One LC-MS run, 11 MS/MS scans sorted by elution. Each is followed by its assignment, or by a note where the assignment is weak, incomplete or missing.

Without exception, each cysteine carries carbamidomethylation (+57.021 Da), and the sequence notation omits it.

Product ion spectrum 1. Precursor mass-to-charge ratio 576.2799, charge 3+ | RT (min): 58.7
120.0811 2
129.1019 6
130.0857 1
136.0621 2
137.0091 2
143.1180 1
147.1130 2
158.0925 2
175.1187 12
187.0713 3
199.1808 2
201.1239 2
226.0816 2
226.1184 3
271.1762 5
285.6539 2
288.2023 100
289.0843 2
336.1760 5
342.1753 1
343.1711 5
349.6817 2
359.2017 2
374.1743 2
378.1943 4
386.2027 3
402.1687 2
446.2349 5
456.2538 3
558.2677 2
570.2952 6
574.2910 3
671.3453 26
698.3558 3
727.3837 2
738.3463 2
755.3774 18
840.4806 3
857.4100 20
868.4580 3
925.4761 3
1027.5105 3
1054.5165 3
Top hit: SLENLNSDVGEPTHSK
Est. probability: 0.75
What each peak is: 130.0857 y(1)-NH3, 147.1130 y(1), 201.1239 b(2), 349.6817 y(6) 2+, 378.1943 y(7) 2+, 671.3453 b(6), 698.3558 y(6), 738.3463 y(7)-NH3, 755.3774 y(7)

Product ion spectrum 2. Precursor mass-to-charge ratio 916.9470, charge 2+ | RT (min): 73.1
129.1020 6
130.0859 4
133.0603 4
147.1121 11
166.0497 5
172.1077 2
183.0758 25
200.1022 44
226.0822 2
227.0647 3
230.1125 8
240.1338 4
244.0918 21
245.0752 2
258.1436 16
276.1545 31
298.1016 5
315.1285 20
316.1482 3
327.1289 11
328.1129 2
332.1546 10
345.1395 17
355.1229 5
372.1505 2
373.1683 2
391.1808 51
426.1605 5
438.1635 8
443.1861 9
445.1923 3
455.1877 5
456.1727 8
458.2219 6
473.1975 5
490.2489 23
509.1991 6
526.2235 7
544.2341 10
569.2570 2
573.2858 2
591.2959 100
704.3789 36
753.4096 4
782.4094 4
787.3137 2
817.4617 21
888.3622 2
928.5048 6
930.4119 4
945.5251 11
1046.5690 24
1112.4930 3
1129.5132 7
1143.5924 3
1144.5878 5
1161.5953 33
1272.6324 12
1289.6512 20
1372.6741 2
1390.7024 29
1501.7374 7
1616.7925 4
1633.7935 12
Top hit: no reliable match

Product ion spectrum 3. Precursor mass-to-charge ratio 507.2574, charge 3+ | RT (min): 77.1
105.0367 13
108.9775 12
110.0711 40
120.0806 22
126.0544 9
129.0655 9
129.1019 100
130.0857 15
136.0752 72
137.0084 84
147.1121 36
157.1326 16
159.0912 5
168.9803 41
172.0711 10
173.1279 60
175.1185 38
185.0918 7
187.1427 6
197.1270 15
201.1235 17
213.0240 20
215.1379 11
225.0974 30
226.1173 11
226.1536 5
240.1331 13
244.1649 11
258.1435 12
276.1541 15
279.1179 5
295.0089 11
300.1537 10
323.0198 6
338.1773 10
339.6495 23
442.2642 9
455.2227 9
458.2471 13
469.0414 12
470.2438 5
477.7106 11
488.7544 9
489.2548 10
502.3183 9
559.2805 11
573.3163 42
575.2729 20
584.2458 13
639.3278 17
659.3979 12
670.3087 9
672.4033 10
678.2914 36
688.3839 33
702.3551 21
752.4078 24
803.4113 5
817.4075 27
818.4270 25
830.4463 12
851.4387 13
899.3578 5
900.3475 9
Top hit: unassigned

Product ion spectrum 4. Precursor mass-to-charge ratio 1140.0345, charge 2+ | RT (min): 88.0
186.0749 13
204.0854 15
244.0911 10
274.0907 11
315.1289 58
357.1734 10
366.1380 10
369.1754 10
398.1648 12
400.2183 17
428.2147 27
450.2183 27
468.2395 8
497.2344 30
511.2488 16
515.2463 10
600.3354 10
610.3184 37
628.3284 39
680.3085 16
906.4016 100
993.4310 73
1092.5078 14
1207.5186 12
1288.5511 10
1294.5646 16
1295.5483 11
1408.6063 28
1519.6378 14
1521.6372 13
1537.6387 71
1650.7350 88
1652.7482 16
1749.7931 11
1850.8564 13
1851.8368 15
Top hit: unassigned

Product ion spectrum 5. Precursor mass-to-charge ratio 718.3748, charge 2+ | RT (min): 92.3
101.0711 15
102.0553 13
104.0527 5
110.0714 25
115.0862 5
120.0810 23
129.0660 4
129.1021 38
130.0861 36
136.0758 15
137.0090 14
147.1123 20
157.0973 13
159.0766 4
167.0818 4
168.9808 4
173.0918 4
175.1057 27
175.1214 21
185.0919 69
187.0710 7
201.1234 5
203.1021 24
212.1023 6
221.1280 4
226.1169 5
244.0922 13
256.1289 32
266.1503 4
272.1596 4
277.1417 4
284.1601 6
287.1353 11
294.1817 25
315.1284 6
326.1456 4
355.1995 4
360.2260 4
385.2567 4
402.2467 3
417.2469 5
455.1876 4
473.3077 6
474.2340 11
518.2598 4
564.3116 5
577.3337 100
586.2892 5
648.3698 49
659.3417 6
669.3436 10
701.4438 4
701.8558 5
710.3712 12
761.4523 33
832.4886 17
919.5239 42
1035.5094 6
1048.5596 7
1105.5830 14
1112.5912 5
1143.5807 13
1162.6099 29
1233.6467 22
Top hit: no confident match

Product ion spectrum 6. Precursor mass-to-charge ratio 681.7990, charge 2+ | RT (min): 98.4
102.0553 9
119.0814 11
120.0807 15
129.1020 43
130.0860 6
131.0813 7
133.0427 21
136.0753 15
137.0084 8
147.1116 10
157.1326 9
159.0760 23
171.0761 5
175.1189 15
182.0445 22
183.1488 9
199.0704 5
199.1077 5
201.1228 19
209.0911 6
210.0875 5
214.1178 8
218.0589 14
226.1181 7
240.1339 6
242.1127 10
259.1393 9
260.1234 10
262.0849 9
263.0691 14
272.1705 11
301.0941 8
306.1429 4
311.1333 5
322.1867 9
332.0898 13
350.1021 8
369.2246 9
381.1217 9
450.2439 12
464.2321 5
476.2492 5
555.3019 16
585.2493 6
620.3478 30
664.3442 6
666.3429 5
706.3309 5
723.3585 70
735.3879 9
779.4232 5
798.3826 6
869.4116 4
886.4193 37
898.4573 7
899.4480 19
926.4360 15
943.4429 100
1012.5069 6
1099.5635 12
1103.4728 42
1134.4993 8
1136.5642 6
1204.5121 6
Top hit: no confident match

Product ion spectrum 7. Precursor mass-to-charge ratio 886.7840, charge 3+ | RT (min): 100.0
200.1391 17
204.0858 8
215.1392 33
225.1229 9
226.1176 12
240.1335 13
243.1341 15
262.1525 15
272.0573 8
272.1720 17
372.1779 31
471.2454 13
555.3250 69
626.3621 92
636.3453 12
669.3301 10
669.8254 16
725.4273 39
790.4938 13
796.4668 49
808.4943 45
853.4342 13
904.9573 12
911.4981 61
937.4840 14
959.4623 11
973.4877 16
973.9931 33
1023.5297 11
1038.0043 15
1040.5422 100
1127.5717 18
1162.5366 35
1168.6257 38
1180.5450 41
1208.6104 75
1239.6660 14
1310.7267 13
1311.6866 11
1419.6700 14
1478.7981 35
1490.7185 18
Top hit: unidentified

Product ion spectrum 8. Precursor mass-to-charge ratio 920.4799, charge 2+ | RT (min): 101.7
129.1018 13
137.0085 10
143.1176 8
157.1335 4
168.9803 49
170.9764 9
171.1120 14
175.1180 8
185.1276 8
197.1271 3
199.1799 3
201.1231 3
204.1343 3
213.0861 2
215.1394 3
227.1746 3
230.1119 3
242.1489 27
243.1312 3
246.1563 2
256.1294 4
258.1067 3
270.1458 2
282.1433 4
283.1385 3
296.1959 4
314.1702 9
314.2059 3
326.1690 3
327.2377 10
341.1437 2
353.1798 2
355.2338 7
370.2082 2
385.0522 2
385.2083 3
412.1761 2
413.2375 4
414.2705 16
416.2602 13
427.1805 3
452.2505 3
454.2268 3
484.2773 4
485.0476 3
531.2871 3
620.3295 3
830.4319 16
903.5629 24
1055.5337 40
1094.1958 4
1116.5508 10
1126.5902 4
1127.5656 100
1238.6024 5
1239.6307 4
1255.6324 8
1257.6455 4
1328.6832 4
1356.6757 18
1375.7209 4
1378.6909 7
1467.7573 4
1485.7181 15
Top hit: LAGLEEVSCPRPREAR
Est. probability: 0.70
What each peak is: 157.1335 a(2), 175.1180 y(1), 185.1276 b(2), 242.1489 b(3), 246.1563 y(2), 327.2377 a(4), 355.2338 b(4), 484.2773 b(5), 1356.6757 y(11), 1485.7181 y(12)

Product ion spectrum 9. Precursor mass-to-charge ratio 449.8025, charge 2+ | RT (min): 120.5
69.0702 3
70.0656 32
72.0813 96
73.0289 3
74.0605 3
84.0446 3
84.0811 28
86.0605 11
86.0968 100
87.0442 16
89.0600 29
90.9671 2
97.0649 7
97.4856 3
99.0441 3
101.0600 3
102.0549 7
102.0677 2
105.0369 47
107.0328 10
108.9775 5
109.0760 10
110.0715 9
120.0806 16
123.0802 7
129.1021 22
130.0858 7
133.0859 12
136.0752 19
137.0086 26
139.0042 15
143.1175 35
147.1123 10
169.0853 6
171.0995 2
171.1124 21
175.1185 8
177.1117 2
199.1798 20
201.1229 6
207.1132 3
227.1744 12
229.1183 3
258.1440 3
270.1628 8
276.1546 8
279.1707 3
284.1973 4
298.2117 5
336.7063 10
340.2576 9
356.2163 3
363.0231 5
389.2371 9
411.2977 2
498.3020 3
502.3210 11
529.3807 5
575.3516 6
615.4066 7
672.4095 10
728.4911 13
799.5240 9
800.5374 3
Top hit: VALLLLEK
Est. probability: 0.98
Formula: C43H79N9O11
Calculated mass: 897.5899 Da
Error: +0.6 ppm
Share of listed intensity explained: 54%
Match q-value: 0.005
What each peak is: 72.0813 imm. V, 84.0446 imm. E-H2O, 84.0811 imm. K-NH3, 86.0968 imm. L/I, 102.0549 imm. E, 129.1021 y(1)-H2O, 130.0858 y(1)-NH3, 143.1175 a(2), 147.1123 y(1), 171.1124 b(2), 199.1798 internal LL-CO, 227.1744 internal LL, 258.1440 y(2)-H2O, 276.1546 y(2), 284.1973 b(3), 298.2117 internal ALL, 340.2576 internal LLL, 356.2163 internal LLE, 389.2371 y(3), 411.2977 internal ALLL, 502.3210 y(4), 615.4066 y(5), 728.4911 y(6), 799.5240 y(7)

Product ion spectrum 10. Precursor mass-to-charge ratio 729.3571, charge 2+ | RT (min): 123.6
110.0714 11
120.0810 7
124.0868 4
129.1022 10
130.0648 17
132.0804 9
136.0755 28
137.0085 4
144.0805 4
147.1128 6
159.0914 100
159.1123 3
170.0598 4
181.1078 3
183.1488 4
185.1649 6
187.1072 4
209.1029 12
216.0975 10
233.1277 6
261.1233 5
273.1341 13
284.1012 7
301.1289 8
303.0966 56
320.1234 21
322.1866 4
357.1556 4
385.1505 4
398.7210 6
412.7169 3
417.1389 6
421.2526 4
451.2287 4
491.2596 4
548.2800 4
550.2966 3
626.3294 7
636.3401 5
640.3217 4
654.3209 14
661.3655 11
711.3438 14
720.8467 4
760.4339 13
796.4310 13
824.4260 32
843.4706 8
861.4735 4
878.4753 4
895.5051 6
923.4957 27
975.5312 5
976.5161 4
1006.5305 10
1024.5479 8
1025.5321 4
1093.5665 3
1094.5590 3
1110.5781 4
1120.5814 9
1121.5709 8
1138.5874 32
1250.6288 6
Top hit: unknown

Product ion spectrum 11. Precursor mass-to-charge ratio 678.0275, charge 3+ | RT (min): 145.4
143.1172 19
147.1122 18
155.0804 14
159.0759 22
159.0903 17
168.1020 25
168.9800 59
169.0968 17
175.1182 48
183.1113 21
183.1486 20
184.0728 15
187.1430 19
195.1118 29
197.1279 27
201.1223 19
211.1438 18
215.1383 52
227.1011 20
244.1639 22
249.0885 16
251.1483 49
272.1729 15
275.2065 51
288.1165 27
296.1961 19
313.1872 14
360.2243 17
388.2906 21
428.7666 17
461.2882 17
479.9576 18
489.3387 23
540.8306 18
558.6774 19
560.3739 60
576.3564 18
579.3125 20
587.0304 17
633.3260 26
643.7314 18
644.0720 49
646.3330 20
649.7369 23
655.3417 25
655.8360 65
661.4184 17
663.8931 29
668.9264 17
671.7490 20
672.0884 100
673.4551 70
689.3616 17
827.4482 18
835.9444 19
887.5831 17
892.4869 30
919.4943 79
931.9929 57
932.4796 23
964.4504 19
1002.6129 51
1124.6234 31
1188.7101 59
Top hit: not identified

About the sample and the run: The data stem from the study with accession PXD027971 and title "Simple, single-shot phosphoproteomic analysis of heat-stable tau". The study covers Macaca mulatta and Rattus norvegicus. The study develops an antibody-free, single-shot LC-MS/MS method to profile phosphorylation across the whole heat-stable tau protein, first in young versus aged rat frontal cortex and then in rhesus macaque prefrontal cortex. Macaques of different ages, young (<18 years) and aged (>18 years), including an aged animal with known low tau phosphorylation, were analysed. Each sample was run as total lysate and after TiO2 phosphopeptide enrichment, using either DTT or TCEP reduction. Heat-stable (boiled, high salt, beta-mercaptoethanol) brain lysate; DTT or TCEP reduction, iodoacetamide alkylation, trypsin digestion, C18 desalting; total or TiO2-enriched phosphopeptides; nanoAcquity C18 140 min gradient, Q Exactive Plus, top-20 DDA HCD. Sample details: material: dorsolateral prefrontal cortex; time: 25.3 years of age; age group: aged; extract: heat-stable fraction, total lysate (unenriched). The digestion used trypsin.